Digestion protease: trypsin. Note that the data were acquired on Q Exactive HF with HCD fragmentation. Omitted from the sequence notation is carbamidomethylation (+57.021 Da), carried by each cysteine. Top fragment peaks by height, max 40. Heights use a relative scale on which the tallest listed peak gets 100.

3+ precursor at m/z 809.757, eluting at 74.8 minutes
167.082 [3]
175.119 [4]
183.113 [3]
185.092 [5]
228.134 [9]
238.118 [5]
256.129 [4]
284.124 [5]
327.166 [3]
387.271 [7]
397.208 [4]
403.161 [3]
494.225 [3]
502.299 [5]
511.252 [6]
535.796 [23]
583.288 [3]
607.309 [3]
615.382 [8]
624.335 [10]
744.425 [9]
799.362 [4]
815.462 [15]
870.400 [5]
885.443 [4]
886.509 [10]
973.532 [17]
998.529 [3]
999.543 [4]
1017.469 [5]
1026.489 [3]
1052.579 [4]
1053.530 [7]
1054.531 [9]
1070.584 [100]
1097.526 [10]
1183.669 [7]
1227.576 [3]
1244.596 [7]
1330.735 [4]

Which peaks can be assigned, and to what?
y1: 175.119
y3: 387.271
y4: 502.299
y5: 615.382
y6: 744.425
y7: 815.462
y9: 973.532
y10: 1070.584
y10++: 535.796
y11: 1183.669
y12: 1330.735
b2: 228.134
b5: 511.252
b6: 624.335
b9: 1026.489
b10: 1097.526
b11: 1244.596
y10-H2O: 1052.579
b5-NH3: 494.225
b6-NH3: 607.309
b11-NH3: 1227.576
internal-PS-H2O: 167.082
internal-PS: 185.092
internal-PSA-H2O: 238.118
internal-PSA: 256.129
internal-PDA: 284.124
internal-PSAA: 327.166
internal-PDAL: 397.208
internal-WTD: 403.161
internal-PDALW: 583.288

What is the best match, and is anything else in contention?
INPDALWTDAFLPSAAELDVLR
Confidence: confident

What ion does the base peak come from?
Peak m/z 1070.584 -> y10: the last 10 residues (PSAAELDVLR), charge 1+.